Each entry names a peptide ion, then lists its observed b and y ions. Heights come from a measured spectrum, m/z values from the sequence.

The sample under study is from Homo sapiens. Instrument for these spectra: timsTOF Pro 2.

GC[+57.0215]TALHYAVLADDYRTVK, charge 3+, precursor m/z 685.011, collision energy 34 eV
319.107  82% <b3>
391.214  76% <y6^2+>
437.697  81% <b8^2+>
503.228  56% <b5>
540.788  67% <y9^2+>
625.841  55% <y11^2+>
640.287  51% <b6>
666.393  39% <y5>
707.372  74% <y12^2+>
775.902  92% <y13^2+>
781.420  55% <y6>
803.350  40% <b7>
832.444  35% <y14^2+>
853.901  69% <b15^2+>
867.962  79% <y15^2+>
874.388  36% <b8>
896.447  31% <y7>
904.425  55% <b16^2+>
918.486  100% <y16^2+>
953.959  36% <b17^2+>
967.484  74% <y8>
973.456  16% <b9>
1080.568  29% <y9>
1086.540  43% <b10>
1179.637  40% <y10>
1387.631  51% <b13>

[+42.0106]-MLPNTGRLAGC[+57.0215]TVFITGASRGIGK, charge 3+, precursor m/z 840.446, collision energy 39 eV
374.240  25% <y4>
423.743  79% <y9^2+>
527.279  50% <b10^2+>
553.819  47% <y11^2+>
599.286  42% <b5>
607.294  49% <b11^2+>
617.373  36% <y6>
657.818  53% <b12^2+>
707.352  45% <b13^2+>
745.432  100% <y8>
762.404  40% <y15^2+>
780.887  50% <b14^2+>
846.479  37% <y9>
887.953  33% <b16^2+>
959.563  55% <y10>
961.025  63% <y19^2+>
995.498  30% <b19^2+>
996.530  30% <b9>
1053.551  26% <b10>
1068.571  23% <y21^2+>
1073.548  37% <b20^2+>
1106.632  47% <y11>
1117.097  61% <y22^2+>
1158.601  36% <b22^2+>
1187.112  41% <b23^2+>
1213.582  17% <b11>
1314.629  6% <b12>
1413.698  17% <b13>

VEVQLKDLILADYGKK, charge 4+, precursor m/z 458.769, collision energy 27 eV
495.293  43% <y4>
568.322  100% <y10^2+>
610.320  76% <y5>
681.357  56% <y6>
688.911  60% <y12^2+>
697.424  76% <b6>
794.441  75% <y7>
812.451  46% <b7>
925.535  66% <b8>

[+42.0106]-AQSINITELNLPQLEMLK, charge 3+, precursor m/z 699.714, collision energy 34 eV
329.146  56% <b3>
429.741  17% <y7^2+>
486.283  100% <y8^2+>
520.280  44% <y4>
556.273  57% <b5>
633.364  51% <y5>
669.357  80% <b6>
761.423  32% <y6>
770.404  65% <b7>
771.434  55% <y13^2+>
858.475  71% <y7>
899.447  36% <b8>
928.514  51% <y16^2+>
971.559  39% <y8>
1085.602  18% <y9>
1198.686  52% <y10>
1239.658  35% <b11>

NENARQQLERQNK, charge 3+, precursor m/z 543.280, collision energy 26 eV
244.093  66% <b2>
545.315  34% <y4>
674.358  37% <y5>
692.874  100% <y11^2+>
713.333  52% <b6>
741.364  80% <b12^2+>
757.395  47% <y12^2+>
787.442  24% <y6>
1083.518  30% <b9>

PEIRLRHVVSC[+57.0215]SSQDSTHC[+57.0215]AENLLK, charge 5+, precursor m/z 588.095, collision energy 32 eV
373.281  45% <y3>
487.324  30% <y4>
492.750  46% <y8^2+>
501.304  100% <b8^2+>
550.838  44% <b9^2+>
586.790  9% <y10^2+>
594.354  32% <b10^2+>
644.304  40% <y11^2+>
674.369  40% <b11^2+>
687.404  30% <y6>
708.333  30% <y12^2+>
717.885  54% <b12^2+>
761.401  81% <b13^2+>
847.434  37% <y7>
1001.600  25% <b8>
1085.541  31% <y9>

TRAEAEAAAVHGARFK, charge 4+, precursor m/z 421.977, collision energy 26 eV
329.193  51% <b3>
358.204  65% <y6^2+>
407.738  46% <y7^2+>
443.256  64% <y8^2+>
450.282  26% <y3>
458.236  100% <b4>
478.775  90% <y9^2+>
514.293  62% <y10^2+>
521.319  46% <y4>
529.273  79% <b5>
578.341  50% <y5>
578.815  39% <y11^2+>
614.333  51% <y12^2+>
658.315  49% <b6>
715.400  36% <y6>
729.353  41% <b7>
814.468  25% <y7>
885.505  33% <y8>

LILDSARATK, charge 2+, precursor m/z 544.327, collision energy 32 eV
227.175  13% <b2>
248.160  5% <y2>
319.198  5% <y3>
340.259  4% <b3>
455.286  3% <b4>
475.299  4% <y4>
542.318  6% <b5>
546.336  6% <y5>
633.368  22% <y6>
748.395  17% <y7>
769.457  7% <b7>
840.494  5% <b8>
861.479  100% <y8>
941.541  5% <b9>
974.563  7% <y9>

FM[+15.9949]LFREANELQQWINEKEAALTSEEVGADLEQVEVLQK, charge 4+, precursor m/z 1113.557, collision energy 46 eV
275.171  62% <y2>
388.255  65% <y3>
408.195  34% <b3>
487.324  100% <y4>
513.247  62% <b8^2+>
543.314  95% <y9^2+>
555.264  62% <b4>
616.366  89% <y5>
664.856  73% <y12^2+>
714.391  77% <y13^2+>
715.435  55% <y6>
762.369  87% <b12^2+>
843.493  56% <y7>
855.409  99% <b13^2+>
911.444  32% <b7>
911.951  51% <b14^2+>
972.536  40% <y8>
1029.534  74% <y19^2+>
1200.647  46% <y10>
1233.099  69% <b20^2+>
1289.642  48% <b21^2+>
1340.165  8% <b22^2+>
1427.774  54% <y13>
1512.724  53% <b25^2+>
1523.731  7% <b12>

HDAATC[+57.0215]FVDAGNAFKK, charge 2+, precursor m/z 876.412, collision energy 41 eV
253.093  67% <b2>
395.167  50% <b4>
422.276  80% <y3>
496.215  44% <b5>
607.356  57% <y5>
656.246  59% <b6>
664.378  41% <y6>
735.415  29% <y7>
803.314  100% <b7>
850.442  76% <y8>
902.383  34% <b8>
1017.409  57% <b9>
1088.447  35% <b10>
1096.579  57% <y10>
1145.468  24% <b11>
1259.511  28% <b12>
1330.548  7% <b13>
1357.657  48% <y12>
1499.731  50% <y14>
1614.758  43% <y15>

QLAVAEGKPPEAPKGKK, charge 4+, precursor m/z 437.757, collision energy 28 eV
460.324  36% <y4>
476.285  60% <y9^2+>
557.377  100% <y5>
628.414  29% <y6>
633.364  45% <y12^2+>
668.883  34% <y13^2+>
669.357  27% <b7>
757.457  41% <y7>
854.509  35% <y8>
951.562  74% <y9>
991.557  35% <b10>

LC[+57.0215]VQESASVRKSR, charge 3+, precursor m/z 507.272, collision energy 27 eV
274.122  59% <b2>
510.283  26% <y9^2+>
623.847  22% <y11^2+>
630.292  27% <b5>
673.348  100% <b12^2+>
703.862  92% <y12^2+>
890.517  21% <y8>

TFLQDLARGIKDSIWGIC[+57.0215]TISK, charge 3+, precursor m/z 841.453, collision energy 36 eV
249.123  37% <b2>
347.229  42% <y3>
362.207  51% <b3>
490.266  41% <b4>
608.307  55% <y5>
704.369  49% <y12^2+>
721.391  12% <y6>
723.391  47% <b13^2+>
778.413  42% <y7>
779.933  31% <b14^2+>
789.421  55% <y14^2+>
872.973  97% <b15^2+>
901.483  40% <b16^2+>
902.991  43% <y16^2+>
945.515  16% <b8>
958.025  45% <b17^2+>
959.533  56% <y17^2+>
964.492  44% <y8>
1017.046  36% <y18^2+>
1077.576  30% <y9>
1081.075  100% <y19^2+>
1115.621  26% <b10>
1137.617  38% <y20^2+>
1164.608  9% <y10>
1243.716  26% <b11>